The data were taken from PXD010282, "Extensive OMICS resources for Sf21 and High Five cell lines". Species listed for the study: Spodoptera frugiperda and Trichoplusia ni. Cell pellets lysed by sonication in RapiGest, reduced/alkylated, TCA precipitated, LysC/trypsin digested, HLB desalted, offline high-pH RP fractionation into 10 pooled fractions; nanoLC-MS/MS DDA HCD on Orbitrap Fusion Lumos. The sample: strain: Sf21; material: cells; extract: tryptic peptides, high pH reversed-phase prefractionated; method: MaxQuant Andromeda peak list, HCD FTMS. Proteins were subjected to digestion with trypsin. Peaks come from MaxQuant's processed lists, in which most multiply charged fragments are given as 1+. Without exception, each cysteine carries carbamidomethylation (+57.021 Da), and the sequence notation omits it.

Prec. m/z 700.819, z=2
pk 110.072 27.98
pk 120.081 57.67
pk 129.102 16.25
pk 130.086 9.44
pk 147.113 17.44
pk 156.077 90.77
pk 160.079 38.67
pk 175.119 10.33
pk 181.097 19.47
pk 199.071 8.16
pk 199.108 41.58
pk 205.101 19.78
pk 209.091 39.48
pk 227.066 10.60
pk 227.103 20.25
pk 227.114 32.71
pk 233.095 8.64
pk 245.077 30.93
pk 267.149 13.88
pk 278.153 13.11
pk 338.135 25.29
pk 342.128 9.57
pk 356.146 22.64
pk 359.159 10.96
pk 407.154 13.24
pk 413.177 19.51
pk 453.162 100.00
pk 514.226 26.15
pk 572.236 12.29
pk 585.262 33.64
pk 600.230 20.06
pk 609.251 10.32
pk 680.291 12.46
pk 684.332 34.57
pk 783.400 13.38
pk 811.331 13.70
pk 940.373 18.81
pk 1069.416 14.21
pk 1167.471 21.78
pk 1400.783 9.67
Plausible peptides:
#1 EPEDFVVATGEAH (confident, 99%)
Chemical formula: C61H89N15O23
Monoisotopic mass: 1399.6256 Da
Matched intensity: 69%
Bonds covered: 9 of 12
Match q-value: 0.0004
Order not shown by the fragments: E1-P2, D4-F5, G10-E11
Peak assignments:
y1 +H: 156.08
y2 +A: 227.11
y4 +GE: 413.18
y5 +T: 514.23
y6 +A: 585.26
y7 +V: 684.33
y8 +V: 783.40
b2 +EP: 227.10
b3 +E: 356.15
b2-H2O: 209.09
b3-H2O: 338.14
b4-H2O: 453.16
b5-H2O: 600.23
a2: 199.11
int(ED-H2O): 227.07
int(ED): 245.08
int(PED): 342.13
int(ATGE): 359.16
Imm-H: 110.07
Imm-F: 120.08